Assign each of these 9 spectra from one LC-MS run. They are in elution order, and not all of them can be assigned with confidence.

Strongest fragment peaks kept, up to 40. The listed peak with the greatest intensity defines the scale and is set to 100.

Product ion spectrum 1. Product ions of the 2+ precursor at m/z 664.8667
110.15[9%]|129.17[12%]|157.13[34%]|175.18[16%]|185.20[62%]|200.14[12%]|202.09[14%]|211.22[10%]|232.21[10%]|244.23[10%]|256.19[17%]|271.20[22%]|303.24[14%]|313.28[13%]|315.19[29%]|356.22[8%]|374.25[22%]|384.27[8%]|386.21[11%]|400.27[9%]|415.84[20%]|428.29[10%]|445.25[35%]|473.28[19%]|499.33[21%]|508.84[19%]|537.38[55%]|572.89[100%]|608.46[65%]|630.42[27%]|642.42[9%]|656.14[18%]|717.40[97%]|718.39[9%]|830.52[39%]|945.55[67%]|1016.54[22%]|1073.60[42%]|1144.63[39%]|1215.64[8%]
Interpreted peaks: {"a2": 157.13, "y1": 175.18, "b2": 185.20, "y2": 232.21, "b3": 256.19, "y3": 303.24, "b4": 313.28, "a5 or y4-18": 356.22, "y4": 374.25, "b5": 384.27, "y8(2+)": 415.84, "y5-17": 428.29, "y5": 445.25, "y9(2+)": 473.28, "b6": 499.33, "y10(2+)": 508.84, "y11(2+)": 537.38, "y12(2+)": 572.89, "y13(2+)": 608.46, "y6": 630.42, "prec-18(2+)": 656.14, "y7": 717.40, "y7+i": 718.39, "y8": 830.52, "y9": 945.55, "y10": 1016.54, "y11": 1073.60, "y12": 1144.63, "y13": 1215.64}
Best hit: IAAGADISK(+57.02)AAAGR
ID confidence: very likely
Other contenders: none

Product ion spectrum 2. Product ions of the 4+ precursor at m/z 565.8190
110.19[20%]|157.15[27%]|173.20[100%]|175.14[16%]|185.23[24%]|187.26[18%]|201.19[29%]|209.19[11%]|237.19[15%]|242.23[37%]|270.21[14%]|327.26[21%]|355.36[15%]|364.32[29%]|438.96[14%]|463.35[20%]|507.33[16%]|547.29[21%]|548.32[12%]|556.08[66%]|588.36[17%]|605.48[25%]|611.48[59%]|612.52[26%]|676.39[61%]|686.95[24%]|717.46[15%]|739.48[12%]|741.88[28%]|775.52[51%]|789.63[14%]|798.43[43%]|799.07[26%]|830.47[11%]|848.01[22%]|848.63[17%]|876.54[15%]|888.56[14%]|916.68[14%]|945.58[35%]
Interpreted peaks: {"imm H": 110.19, "y1-18": 157.15, "a2": 173.20, "y1": 175.14, "b2": 201.19, "y2-18": 270.21, "y7(2+)": 438.96, "y8(2+) or b14(3+)": 507.33, "y9(2+)": 556.08, "y16(3+)": 611.48, "y18(3+)": 686.95, "y6": 739.48, "y13(2+)": 741.88, "y14-18(2+)": 789.63, "y14(2+)": 798.43, "y15(2+)": 848.01, "y7": 876.54, "y16(2+)": 916.68}
Best hit: TVLIHVLGSDIPHHNHTVLR via the M+2 peak
ID confidence: near certain
Other contenders: none

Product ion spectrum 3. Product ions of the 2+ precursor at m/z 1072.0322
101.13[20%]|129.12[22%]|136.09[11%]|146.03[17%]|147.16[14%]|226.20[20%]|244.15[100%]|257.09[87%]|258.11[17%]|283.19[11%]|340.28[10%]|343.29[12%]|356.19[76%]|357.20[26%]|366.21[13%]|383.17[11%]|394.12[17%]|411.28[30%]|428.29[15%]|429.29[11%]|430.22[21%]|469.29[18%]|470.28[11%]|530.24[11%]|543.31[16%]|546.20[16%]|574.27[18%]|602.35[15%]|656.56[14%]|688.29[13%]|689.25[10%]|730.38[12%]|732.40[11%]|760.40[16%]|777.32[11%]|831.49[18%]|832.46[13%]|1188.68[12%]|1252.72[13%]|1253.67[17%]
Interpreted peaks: {"a2": 101.13, "b2": 129.12, "imm Y": 136.09, "y2-18": 226.20, "y2": 244.15, "b3": 257.09, "y3": 343.29, "b5-17": 411.28, "b5": 428.29, "y4": 430.22, "y5": 543.31, "b6-17": 574.27, "y6": 656.56, "b7-18": 688.29, "b8-17": 760.40, "b8": 777.32, "y12": 1252.72}
Best hit: AGQGNYDALGAGM(+15.99)YTLLSVPK via the M+1 peak
ID confidence: near certain
Other contenders: none

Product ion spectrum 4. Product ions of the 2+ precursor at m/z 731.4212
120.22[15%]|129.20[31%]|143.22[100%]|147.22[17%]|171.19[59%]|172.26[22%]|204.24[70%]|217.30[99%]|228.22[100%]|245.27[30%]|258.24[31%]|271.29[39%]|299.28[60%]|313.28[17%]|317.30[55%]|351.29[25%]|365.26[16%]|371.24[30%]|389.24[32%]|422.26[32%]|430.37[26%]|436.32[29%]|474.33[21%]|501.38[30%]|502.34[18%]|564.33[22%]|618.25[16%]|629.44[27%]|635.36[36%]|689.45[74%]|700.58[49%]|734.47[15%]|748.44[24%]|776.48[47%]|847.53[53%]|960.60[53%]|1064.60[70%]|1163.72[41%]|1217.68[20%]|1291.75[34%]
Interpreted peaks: {"y1-18": 129.20, "a2": 143.22, "y1": 147.22, "b2": 171.19, "y2": 204.24, "b3": 228.22, "a4": 271.29, "b4": 299.28, "y3": 317.30, "y4": 430.37, "y5": 501.38, "y13(2+)": 618.25, "y6": 629.44, "y7": 700.58, "a9": 734.47, "y11": 1064.60, "y12": 1163.72, "y13-17": 1217.68, "y14": 1291.75}
Best hit: AVGAVN(-17.03)GPIAQAILGK
ID confidence: likely
Other contenders: none

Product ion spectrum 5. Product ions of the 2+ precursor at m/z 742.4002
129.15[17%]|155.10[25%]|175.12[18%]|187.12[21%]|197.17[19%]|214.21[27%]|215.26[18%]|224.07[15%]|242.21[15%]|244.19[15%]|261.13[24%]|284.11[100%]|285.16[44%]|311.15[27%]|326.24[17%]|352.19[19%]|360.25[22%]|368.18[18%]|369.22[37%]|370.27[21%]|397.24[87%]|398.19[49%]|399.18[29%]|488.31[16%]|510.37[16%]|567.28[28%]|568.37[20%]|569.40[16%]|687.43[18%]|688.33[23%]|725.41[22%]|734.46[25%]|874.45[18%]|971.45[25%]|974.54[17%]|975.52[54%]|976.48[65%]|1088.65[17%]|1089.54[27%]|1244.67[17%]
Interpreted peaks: {"y1-18": 129.15, "b2": 155.10, "y2-17": 187.12, "y3-17": 244.19, "y3": 261.13, "b3": 284.11, "y4": 360.25, "a4": 369.22, "b4": 397.24, "y5": 488.31, "b5": 510.37, "b6": 567.28, "y7": 687.43, "y10": 974.54}
Best hit: (+26.02)-AGELIGMVAQQVGGK
ID confidence: very likely
Other contenders: none

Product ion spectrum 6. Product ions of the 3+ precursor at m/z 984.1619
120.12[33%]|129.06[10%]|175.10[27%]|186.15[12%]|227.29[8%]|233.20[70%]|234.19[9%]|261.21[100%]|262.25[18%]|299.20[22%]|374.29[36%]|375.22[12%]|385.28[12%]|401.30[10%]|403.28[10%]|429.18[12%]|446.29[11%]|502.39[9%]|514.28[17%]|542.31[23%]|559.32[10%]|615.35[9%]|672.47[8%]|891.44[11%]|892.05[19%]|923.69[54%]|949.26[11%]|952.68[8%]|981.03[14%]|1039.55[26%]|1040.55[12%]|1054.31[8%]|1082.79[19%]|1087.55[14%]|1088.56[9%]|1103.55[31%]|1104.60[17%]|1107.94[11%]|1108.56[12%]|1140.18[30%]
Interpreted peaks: {"imm F": 120.12, "y1": 175.10, "a2": 233.20, "b2": 261.21, "b3": 374.29, "b3+i": 375.22, "y3-18": 385.28, "y3": 403.28, "y4": 502.39, "b5-17": 542.31, "b5": 559.32, "b6": 672.47, "y16(2+)": 923.69, "y17(2+)": 981.03, "b10-18": 1087.55, "b10-18+i": 1088.56, "y9": 1103.55, "y9+i": 1104.60, "y20(2+)": 1140.18}
Best hit: FLLANLNGFN(+0.98)PATDMVKPEEM(+15.99)VVLDR
ID confidence: toss-up
Other contenders: FLLANLN(+0.98)GFNPATDMVKPEEM(+15.99)VVLDR, long shot; FLLANLNGFN(+0.98)PATDM(+15.99)VKPEEMVVLDR, long shot
Localization is not certain.

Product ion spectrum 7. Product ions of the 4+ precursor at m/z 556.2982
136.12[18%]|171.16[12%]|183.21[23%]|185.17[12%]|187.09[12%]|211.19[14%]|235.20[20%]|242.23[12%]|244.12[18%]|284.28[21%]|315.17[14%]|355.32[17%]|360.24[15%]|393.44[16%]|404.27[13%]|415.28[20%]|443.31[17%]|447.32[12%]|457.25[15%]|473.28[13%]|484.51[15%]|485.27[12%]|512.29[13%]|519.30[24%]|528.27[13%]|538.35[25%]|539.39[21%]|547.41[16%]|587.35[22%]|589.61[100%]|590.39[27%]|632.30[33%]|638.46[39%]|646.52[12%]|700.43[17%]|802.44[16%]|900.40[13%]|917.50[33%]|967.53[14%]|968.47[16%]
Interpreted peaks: {"imm Y": 136.12, "a2": 235.20, "b4": 447.32, "b9-18(2+)": 457.25, "y7(2+)": 484.51, "b5-18": 528.27, "y9(2+)": 589.61, "y7": 967.53}
Best hit: YVLAVAADQLPLFDELC(+57.02)KR via the M+1 peak
ID confidence: toss-up
Other contenders: none

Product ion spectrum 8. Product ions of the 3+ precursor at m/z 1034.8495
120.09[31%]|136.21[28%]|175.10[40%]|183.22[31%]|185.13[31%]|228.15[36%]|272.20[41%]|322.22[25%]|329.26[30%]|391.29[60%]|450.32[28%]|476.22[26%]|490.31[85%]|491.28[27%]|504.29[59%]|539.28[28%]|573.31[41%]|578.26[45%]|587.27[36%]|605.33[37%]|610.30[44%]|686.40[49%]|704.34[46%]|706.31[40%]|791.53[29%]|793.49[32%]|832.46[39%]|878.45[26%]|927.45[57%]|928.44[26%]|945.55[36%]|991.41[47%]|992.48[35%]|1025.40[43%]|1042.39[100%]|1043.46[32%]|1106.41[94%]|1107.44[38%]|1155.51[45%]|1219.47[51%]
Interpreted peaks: {"imm F": 120.09, "y1": 175.10, "y2": 322.22, "b4": 391.29, "y3": 450.32, "a5": 476.22, "b5": 504.29, "y4": 578.26, "b6-18": 587.27, "b6": 605.33, "y10(2+)": 610.30, "b7": 704.34, "y5": 706.31, "b16-18(2+)": 791.53, "b8": 832.46, "b9-18": 927.45, "b9": 945.55, "y8": 991.41, "y8+i": 992.48, "y9": 1106.41, "y9+i": 1107.44, "y10": 1219.47}
Best hit: FAGDITVQLQGDGPLSLAVIN(+0.98)GNNQQQM(+15.99)R via the M+1 peak
ID confidence: likely
Other contenders: FAGDITVQLQGDGPLSLAVINGNN(+0.98)QQQM(+15.99)R via the M+1 peak, long shot

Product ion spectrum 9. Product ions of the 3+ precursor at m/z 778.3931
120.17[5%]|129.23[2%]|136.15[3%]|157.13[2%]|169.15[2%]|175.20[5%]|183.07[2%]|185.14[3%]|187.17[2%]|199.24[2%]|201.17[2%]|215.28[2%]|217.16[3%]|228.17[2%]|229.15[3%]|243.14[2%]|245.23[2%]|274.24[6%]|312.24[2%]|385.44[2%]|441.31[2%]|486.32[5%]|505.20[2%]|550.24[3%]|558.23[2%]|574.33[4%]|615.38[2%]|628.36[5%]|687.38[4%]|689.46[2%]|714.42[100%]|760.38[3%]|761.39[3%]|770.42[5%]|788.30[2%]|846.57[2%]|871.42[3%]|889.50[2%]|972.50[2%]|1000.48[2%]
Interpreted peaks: {"imm F": 120.17, "y1": 175.20, "a2": 217.16, "y2-17": 229.15, "b2": 245.23, "y11(2+)": 550.24, "b5-18": 558.23, "b6": 689.46, "y8": 770.42, "y9": 871.42, "y10": 1000.48}
Best hit: (+26.02)-AFDESIEIGVM(+15.99)VETPAAATIAR
ID confidence: long shot
Other contenders: none

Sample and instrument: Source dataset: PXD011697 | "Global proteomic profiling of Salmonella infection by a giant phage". Cells pelleted, boiled in SDS buffer, separated on 12% SDS-PAGE, each lane cut into six slices, reduced (TCEP), alkylated (iodoacetamide), trypsin digested in gel; HPLC-ESI-MS/MS on Orbitrap Fusion Lumos. Peptides were produced with trypsin as the protease. The instrument in this experiment was Orbitrap Fusion Lumos. The fragment scans are low resolution (about ±0.5 m/z).